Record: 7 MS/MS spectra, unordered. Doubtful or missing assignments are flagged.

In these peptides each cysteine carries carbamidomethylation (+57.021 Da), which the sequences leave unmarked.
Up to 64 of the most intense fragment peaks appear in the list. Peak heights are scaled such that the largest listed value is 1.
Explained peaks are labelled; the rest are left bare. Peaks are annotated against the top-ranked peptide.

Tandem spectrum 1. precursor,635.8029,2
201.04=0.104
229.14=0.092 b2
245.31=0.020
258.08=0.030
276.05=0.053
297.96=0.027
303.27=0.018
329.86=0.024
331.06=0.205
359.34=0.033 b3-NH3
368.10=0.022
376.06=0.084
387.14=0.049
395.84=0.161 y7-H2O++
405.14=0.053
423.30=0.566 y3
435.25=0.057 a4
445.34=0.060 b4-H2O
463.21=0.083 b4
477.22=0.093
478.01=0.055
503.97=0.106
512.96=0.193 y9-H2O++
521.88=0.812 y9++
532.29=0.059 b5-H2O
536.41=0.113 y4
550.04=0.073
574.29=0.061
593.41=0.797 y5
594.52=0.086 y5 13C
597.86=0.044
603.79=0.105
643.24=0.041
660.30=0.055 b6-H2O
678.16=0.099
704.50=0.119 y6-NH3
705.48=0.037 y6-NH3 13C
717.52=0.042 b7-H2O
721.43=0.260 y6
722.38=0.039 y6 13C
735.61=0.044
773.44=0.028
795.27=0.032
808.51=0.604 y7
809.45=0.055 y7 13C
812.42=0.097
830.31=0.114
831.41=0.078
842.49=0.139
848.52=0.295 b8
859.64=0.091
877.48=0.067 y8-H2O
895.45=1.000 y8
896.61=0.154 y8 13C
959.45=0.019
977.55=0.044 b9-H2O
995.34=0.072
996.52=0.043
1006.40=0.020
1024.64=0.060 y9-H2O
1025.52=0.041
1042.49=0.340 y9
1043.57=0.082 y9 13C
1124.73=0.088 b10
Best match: N(deam)LFSSQGIM(ox)EK
Confidence: high, 99%
Formula: C54H87N13O20S
Explained intensity: 75%
Stretches of unproven order: N1-L2, M9-E10

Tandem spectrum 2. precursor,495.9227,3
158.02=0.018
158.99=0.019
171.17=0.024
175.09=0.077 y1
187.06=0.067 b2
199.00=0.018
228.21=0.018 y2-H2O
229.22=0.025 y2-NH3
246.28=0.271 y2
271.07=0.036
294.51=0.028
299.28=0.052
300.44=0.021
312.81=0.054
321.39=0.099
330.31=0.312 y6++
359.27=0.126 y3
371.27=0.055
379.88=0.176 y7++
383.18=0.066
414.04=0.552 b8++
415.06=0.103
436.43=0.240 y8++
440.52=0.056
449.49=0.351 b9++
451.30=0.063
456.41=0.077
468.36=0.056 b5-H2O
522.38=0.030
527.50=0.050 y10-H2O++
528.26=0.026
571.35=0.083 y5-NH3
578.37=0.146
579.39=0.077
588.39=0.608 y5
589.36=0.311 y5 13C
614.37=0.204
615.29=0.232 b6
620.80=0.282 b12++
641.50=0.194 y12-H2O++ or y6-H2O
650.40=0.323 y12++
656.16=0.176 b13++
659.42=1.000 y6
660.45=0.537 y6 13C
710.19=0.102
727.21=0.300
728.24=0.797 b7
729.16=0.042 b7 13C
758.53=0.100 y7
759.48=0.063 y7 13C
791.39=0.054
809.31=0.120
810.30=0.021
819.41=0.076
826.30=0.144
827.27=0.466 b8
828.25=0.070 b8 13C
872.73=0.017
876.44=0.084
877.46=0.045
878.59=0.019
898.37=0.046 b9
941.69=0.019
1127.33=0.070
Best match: ADLDAQ(deam)LVADNIAR
Confidence: high, 98%
Formula: C62H104N18O24
Explained intensity: 77%
Stretches of unproven order: A1-D2, L3-Q6, D10-N11

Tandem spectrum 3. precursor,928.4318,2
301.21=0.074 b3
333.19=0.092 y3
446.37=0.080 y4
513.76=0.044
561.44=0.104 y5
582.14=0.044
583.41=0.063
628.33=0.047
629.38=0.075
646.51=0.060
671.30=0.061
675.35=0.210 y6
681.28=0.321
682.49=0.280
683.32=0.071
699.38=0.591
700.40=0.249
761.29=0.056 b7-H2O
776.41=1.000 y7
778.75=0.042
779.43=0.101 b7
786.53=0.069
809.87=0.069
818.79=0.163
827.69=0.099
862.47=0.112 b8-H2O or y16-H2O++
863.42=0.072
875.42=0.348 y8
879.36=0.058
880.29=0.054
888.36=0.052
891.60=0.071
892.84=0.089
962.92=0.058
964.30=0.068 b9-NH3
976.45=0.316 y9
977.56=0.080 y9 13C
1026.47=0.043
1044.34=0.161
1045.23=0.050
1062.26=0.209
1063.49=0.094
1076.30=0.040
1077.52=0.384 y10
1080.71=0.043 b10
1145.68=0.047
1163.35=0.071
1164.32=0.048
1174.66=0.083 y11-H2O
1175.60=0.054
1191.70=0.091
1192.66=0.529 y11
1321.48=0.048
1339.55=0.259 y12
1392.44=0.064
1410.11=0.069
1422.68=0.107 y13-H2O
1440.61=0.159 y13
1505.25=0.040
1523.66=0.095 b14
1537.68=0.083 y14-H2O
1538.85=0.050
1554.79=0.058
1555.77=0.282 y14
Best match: NSVDTFN(deam)TTVTNDLGEK
Confidence: high, 99%
Formula: C77H122N20O33
Explained intensity: 54%
Stretches of unproven order: N1-V3, G15-K17

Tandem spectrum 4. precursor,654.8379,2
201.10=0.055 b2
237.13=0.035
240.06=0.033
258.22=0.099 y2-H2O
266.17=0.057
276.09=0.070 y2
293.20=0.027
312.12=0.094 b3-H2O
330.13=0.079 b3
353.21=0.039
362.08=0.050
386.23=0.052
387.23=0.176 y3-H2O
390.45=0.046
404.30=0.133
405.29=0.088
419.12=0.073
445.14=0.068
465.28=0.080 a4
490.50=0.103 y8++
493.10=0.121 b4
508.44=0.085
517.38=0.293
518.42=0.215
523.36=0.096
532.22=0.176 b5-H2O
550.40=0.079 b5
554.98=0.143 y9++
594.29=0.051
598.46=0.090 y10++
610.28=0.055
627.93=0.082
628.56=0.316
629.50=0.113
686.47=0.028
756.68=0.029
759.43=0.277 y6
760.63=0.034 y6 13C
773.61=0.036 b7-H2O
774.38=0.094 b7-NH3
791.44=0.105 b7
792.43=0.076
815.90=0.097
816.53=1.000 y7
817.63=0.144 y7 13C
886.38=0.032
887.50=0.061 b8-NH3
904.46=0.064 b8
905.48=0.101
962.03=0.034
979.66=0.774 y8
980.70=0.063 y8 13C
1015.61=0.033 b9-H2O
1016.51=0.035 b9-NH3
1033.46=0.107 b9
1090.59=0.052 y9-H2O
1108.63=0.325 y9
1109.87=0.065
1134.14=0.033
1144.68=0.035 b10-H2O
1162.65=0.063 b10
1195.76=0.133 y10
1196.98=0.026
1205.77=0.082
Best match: LSEYGLQLQ(deam)EK
Confidence: fairly high, 85%
Alternatives: LSEYGLQ(deam)LQEK - very low, 15%
The site of the modification is ambiguous.
Formula: C58H93N13O21
Explained intensity: 65%
Stretches of unproven order: L6-Q7

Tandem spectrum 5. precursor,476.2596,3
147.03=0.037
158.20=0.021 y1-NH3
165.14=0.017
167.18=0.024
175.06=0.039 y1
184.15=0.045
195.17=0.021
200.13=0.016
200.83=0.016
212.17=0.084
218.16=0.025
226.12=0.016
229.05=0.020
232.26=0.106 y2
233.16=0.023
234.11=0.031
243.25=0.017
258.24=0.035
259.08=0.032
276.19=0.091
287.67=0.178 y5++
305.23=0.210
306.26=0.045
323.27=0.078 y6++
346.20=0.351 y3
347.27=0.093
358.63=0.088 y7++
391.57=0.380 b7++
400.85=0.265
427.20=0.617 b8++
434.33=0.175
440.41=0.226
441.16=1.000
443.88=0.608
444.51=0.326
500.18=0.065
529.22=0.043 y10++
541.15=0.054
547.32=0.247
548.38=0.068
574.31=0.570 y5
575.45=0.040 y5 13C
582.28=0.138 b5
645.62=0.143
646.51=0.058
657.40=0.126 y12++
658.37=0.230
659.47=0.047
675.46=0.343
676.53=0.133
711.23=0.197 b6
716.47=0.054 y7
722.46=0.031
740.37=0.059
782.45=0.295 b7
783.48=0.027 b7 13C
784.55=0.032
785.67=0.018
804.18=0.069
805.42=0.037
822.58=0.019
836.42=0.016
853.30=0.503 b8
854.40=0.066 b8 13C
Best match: LQQVIEAAVQ(deam)NGR
Confidence: medium, 70%
Alternatives: LQQVIEAAVQN(deam)GR - very low, 30%
The site of the modification is ambiguous.

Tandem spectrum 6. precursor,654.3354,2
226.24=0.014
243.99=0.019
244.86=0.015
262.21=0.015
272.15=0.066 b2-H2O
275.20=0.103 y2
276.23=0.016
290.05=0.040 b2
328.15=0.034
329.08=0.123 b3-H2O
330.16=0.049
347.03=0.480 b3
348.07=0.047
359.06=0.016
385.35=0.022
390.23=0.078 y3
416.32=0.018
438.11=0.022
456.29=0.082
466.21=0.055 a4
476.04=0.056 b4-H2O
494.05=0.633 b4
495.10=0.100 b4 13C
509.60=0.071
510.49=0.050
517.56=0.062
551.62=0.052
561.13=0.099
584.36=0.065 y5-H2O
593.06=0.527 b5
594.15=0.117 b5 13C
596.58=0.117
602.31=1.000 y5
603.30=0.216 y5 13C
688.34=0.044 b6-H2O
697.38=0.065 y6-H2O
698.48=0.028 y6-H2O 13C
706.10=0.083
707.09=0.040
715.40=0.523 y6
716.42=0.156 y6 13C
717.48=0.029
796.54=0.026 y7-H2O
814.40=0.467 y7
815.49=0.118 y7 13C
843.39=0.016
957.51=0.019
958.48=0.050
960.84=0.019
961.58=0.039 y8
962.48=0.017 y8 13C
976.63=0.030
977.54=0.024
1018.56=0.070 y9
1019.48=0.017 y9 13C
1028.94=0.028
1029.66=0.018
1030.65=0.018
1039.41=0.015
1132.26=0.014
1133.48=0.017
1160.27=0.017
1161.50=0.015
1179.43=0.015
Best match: (fo)-NFGFVIPDDKK
Confidence: fairly high, 90%
Formula: C61H90N14O18
Explained intensity: 80%
Stretches of unproven order: N1-F2, P7-D8

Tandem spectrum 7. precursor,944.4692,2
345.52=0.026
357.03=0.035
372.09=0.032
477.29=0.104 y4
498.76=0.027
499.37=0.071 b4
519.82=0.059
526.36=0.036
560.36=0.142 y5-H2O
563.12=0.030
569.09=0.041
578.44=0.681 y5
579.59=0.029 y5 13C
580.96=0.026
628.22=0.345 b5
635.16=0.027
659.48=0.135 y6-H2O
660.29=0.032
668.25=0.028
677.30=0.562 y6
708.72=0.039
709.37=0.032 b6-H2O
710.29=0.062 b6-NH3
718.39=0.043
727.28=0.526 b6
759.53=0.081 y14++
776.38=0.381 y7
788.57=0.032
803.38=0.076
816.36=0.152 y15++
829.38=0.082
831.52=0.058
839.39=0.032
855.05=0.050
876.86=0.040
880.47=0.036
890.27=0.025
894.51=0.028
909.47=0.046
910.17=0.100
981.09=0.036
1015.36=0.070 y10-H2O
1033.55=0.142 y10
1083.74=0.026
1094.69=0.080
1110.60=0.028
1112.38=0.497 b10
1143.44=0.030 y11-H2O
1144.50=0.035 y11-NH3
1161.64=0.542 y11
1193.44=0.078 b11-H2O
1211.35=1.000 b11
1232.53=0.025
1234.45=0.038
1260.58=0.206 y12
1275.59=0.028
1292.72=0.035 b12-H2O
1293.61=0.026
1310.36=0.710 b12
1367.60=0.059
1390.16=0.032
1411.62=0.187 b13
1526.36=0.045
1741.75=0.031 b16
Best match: (fo)-EVNQEVQSGLVVTDNTK
Confidence: fairly high, 90%
Formula: C78H130N22O32
Explained intensity: 82%
Stretches of unproven order: E1-V2, S8-L10, D14-T16

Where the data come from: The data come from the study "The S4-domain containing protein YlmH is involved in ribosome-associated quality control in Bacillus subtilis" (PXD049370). The analysed material came from Bacillus subtilis subsp. subtilis str. 168. The study looks for new ribosome rescue factors in Bacillus subtilis and identifies YlmH as a ribosome-associated quality control factor. Proteomics of anti-FLAG pull-downs (YlmH-FLAG, other tagged proteins and an untagged control) confirmed that YlmH co-purifies with 50S ribosomal subunit proteins. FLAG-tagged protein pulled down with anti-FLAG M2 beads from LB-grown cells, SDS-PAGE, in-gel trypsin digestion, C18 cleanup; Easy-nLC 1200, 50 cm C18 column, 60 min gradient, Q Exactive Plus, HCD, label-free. Digestion was done with trypsin. The measurements were made on Q Exactive Plus. Fragment tolerance: 0.5 m/z.